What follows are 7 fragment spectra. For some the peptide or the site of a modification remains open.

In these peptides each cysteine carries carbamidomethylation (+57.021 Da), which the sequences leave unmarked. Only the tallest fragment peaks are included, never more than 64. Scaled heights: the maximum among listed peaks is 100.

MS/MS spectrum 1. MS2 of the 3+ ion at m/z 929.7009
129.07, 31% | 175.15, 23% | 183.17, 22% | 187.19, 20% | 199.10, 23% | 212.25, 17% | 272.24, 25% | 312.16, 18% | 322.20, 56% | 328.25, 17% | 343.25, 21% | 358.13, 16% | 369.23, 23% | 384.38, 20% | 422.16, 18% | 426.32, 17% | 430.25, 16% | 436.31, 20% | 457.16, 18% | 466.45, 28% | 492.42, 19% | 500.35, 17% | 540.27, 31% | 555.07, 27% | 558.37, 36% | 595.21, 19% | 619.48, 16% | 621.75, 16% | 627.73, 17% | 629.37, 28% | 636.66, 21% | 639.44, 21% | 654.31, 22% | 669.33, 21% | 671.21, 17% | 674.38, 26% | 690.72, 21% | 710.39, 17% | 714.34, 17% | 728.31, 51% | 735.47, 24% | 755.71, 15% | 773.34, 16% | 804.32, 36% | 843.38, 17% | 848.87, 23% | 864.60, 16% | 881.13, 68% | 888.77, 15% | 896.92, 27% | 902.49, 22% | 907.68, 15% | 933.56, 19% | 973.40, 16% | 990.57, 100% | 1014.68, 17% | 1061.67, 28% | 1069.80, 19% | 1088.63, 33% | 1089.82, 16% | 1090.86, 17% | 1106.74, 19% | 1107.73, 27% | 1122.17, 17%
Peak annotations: 175.15 y1, 322.20 y2, 492.42 y4, 735.47 y7, 902.49 y8, 1088.63 y10, 129.07 b2++, 558.37 b5, 629.37 b6, 728.31 b7, 804.32 y8-H3PO4, 933.56 y9-H3PO4, 990.57 y10-H3PO4, 369.23 b3-NH3, 540.27 b5-H2O, 1089.82 y10 isotope
Plausible peptides: {"KQETAAVCGET[Phospho]DEEAGES[Phospho]GGEGIFR": "99%"}
Calculated mass: 2786.0780 Da
Explained intensity: 36%
Source protein: Proline-rich protein 12 (PRR12, Q9ULL5)
Position in protein: 1551-1575

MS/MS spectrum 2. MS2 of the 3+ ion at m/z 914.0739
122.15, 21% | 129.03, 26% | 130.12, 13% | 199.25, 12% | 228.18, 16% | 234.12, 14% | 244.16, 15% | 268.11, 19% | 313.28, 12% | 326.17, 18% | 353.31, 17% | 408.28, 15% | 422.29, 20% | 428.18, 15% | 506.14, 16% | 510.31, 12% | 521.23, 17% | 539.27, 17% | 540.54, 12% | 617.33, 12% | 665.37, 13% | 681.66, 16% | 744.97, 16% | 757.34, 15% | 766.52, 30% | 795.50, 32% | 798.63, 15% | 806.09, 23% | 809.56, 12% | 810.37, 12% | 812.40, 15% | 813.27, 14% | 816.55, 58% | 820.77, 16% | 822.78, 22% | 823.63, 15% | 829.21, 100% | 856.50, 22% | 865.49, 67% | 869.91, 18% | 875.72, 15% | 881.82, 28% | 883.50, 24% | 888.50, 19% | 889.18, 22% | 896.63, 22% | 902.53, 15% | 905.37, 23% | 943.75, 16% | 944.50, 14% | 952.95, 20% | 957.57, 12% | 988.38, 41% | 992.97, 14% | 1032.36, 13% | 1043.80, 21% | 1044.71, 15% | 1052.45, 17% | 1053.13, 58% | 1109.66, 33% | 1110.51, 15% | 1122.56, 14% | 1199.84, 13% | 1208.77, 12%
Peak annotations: 234.12 y2, 422.29 y4, 665.37 y6, 812.40 y7, 883.50 y8, 809.56 y15++, 888.50 y17++, 988.38 y19++, 1052.45 y20++, 806.09 y23+++, 326.17 b3, 795.50 y7-NH3, 865.49 y8-H2O, 228.18 b3-H3PO4, 506.14 b5-H2O, 539.27 b6-H3PO4, 881.82 precursor-H3PO4+++
Plausible peptides: {"SAS[Phospho]PTIEAQGTSPAHDNIAFQDSTSK": "75%", "S[Phospho]ASPTIEAQGTSPAHDNIAFQDSTSK": "20%"}
The doubt is over which residue is modified.
Source protein: Inositol 1,4,5-triphosphate receptor associated 2 (IRAG2, Q12912)
Position in protein: 129-154

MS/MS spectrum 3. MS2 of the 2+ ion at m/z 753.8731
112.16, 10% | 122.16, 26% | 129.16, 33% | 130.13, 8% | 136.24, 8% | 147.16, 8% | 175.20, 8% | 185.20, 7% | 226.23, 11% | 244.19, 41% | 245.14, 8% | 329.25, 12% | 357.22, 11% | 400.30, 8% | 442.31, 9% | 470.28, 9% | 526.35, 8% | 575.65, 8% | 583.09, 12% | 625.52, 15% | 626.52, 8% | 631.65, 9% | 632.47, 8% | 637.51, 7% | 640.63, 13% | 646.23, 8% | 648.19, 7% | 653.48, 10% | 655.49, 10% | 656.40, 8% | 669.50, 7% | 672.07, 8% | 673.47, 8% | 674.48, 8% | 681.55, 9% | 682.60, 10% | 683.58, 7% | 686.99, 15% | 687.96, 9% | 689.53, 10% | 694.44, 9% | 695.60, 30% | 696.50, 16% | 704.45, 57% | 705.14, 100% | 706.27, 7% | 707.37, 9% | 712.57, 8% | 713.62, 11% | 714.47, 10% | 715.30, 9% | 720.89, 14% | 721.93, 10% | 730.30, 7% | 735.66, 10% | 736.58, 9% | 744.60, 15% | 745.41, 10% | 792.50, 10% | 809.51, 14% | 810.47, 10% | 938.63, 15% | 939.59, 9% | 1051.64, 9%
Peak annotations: none
Plausible peptides: unidentified

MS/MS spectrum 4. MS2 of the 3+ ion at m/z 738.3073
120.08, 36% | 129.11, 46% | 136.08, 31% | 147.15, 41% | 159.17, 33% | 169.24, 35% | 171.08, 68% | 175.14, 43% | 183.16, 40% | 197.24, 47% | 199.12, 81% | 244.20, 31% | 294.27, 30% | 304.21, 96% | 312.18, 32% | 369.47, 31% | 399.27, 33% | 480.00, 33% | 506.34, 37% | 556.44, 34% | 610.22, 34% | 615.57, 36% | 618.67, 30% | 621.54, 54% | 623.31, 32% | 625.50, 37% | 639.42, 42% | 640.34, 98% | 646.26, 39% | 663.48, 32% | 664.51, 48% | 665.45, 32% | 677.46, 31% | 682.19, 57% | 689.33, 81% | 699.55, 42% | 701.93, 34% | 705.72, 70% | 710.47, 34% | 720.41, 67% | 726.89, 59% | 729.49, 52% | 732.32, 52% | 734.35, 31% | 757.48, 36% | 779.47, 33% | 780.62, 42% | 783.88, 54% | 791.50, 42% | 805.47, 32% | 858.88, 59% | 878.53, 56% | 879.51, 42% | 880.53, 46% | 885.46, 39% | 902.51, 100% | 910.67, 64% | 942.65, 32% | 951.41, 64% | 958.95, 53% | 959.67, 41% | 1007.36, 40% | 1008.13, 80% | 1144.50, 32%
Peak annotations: 175.14 y1, 304.21 y2, 506.34 y4, 726.89 y12++, 783.88 y13++, 951.41 y16++, 1008.13 y17++, 199.12 b2, 312.18 b3, 399.27 b4, 171.08 a2, 705.72 precursor-H3PO4+++, 732.32 precursor-H2O+++, 120.08 imm. F
Plausible peptides: {"TPLSFTNPLHSDDS[Phospho]DSDER": "80%", "TPLSFTNPLHSDDSDS[Phospho]DER": "15%", "TPLSFTNPLHS[Phospho]DDSDSDER": "5%"}
The doubt is over which residue is modified.
Source protein: Tyrosine-protein phosphatase non-receptor type 12 (PTPN12, Q05209)
Position in protein: 593-611

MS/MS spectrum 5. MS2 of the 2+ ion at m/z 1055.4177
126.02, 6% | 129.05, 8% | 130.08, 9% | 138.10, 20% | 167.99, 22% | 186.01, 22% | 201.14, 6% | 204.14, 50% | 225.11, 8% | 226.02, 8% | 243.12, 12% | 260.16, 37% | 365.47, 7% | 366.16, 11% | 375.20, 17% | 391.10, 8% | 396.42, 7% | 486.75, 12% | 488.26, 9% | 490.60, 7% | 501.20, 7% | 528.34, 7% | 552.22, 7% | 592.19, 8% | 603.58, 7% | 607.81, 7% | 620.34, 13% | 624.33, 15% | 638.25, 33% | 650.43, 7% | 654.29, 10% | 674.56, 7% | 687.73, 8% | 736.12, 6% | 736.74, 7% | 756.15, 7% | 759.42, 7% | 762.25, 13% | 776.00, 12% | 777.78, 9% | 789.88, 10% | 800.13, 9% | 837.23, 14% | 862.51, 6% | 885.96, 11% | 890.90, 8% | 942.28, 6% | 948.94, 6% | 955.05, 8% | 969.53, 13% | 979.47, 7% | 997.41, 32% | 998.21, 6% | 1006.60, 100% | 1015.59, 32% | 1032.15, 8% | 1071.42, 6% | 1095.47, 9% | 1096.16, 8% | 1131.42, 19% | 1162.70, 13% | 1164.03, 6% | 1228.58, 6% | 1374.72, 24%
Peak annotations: 260.16 y2, 375.20 y3, 488.26 y4, 603.58 y5, 674.56 y6, 1015.59 y9, 1162.70 y10, 1374.72 y12, 800.13 y14++, 885.96 y16++, 969.53 y17++, 736.12 b7, 1095.47 b10, 129.05 y1-H2O, 130.08 y1-NH3, 243.12 y2-NH3, 948.94 y18-H3PO4++, 501.20 b6-H3PO4, 638.25 b7-H3PO4, 997.41 b10-H3PO4, 1006.60 precursor-H3PO4++
Plausible peptides: {"DGS[Phospho]GDSHPDFPEDADIDLK": "90%", "DGSGDS[Phospho]HPDFPEDADIDLK": "10%"}
The doubt is over which residue is modified.
Calculated mass: 2108.8212 Da
Explained intensity: 47%
Source protein: Peptidyl-prolyl cis-trans isomerase D (PPID, Q08752)
Position in protein: 196-214

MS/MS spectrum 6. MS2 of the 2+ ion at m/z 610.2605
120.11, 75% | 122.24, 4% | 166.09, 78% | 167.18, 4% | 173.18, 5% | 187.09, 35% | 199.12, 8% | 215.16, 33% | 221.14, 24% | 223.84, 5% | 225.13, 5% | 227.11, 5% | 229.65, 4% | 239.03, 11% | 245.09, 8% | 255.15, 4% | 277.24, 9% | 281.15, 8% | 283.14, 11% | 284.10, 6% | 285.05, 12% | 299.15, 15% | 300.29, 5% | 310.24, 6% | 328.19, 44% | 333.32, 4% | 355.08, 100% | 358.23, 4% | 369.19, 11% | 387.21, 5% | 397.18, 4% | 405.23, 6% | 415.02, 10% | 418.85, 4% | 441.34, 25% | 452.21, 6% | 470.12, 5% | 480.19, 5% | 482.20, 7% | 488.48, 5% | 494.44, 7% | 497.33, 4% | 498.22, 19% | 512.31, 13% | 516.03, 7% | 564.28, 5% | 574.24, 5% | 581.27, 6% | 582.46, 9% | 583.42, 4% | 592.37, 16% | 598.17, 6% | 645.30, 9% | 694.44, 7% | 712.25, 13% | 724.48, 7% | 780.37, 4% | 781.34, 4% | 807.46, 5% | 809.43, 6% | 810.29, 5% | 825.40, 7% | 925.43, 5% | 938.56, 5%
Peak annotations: none
Plausible peptides: unassigned

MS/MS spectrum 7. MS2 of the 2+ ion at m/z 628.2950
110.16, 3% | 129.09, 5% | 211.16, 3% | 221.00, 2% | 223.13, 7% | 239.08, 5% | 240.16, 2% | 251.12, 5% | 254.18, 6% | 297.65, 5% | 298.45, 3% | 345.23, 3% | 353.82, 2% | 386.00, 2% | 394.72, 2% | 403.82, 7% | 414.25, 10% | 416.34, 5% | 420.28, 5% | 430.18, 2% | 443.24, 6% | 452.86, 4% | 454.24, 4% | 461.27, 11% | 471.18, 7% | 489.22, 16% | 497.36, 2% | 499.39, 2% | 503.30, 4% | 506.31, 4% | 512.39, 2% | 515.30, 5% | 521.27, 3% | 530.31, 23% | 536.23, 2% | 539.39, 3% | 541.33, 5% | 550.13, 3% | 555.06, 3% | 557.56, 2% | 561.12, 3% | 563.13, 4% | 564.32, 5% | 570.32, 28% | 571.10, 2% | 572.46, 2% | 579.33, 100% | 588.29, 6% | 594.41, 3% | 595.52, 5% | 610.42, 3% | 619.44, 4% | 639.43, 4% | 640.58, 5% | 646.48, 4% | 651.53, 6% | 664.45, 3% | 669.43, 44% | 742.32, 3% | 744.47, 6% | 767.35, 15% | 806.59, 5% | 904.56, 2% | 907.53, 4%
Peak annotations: 416.34 y3, 767.35 y6, 904.56 y7, 251.12 b2, 489.22 b4, 129.09 y1-H2O, 572.46 y5-H3PO4, 669.43 y6-H3PO4, 806.59 y7-H3PO4, 907.53 y8-H3PO4, 471.18 b4-H2O, 742.32 b7-H3PO4, 223.13 a2, 461.27 a4, 579.33 precursor-H3PO4++, 110.16 imm. H
Plausible peptides: {"SYTHPSS[Phospho]LRK": "60%", "SYTHPS[Phospho]SLRK": "40%"}
The doubt is over which residue is modified.

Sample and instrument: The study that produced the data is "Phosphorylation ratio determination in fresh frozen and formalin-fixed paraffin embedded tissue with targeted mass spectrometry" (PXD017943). Species sampled: Homo sapiens. Note that the instrument was Orbitrap Fusion Lumos. MS2 resolution: low (0.5 m/z tolerance).